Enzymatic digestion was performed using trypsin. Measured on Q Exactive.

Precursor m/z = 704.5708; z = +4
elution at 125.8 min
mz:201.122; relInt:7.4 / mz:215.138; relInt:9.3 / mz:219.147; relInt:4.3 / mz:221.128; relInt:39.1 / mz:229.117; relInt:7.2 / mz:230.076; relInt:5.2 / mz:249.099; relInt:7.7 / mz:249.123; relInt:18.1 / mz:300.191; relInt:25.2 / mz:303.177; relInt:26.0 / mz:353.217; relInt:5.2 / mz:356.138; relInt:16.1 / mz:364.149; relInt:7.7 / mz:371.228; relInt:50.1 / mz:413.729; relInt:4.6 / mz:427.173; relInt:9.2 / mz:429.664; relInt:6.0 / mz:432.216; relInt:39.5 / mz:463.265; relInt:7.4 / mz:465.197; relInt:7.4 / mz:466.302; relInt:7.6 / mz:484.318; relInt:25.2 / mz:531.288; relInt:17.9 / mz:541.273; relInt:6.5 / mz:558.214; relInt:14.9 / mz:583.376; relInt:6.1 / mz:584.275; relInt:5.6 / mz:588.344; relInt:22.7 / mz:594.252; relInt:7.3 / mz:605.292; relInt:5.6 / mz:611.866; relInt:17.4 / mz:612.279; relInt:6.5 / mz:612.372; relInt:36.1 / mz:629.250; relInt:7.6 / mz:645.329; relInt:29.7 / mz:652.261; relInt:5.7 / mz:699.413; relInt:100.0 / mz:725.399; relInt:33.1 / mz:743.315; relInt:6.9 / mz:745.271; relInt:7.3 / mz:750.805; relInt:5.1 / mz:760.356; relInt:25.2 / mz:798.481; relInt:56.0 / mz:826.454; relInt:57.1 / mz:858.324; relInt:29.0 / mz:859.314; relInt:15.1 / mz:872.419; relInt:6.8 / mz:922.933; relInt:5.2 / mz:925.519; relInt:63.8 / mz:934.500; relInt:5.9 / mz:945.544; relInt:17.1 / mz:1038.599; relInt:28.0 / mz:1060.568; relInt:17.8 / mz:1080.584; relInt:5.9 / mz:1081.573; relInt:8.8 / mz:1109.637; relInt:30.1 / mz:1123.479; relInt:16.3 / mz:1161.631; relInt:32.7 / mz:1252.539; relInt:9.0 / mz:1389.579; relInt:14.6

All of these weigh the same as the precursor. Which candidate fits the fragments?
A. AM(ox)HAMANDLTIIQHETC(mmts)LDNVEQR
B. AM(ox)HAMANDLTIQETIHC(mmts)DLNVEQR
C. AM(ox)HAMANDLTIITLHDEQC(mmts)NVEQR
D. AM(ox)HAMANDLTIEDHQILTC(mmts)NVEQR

The answer is AM(ox)HAMANDLTIIQHETC(mmts)LDNVEQR, option A. Matched b and y ion counts: 16 for A, 12 for B, 13 for C and 12 for D.

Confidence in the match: confident, 98%
Annotated peaks: y2 303.177; b3 356.138; b4 427.173; b8++ 429.664; y3 432.216; y4 531.288; b5 558.214; b11-H2O++ 584.275; b6 629.250; y5 645.329; y12-NH3++ 750.805; y6 760.356; b8 858.324; y14++ 872.419; y15++ 922.933; y9 1123.479; y10 1252.539; y11 1389.579
Looks chimeric with: TFTDFVSGAPIVR/2 at m/z 705.37, with b2 249.123; b4 465.197; y7 699.413; y8 798.481; y9 945.544; y10 1060.568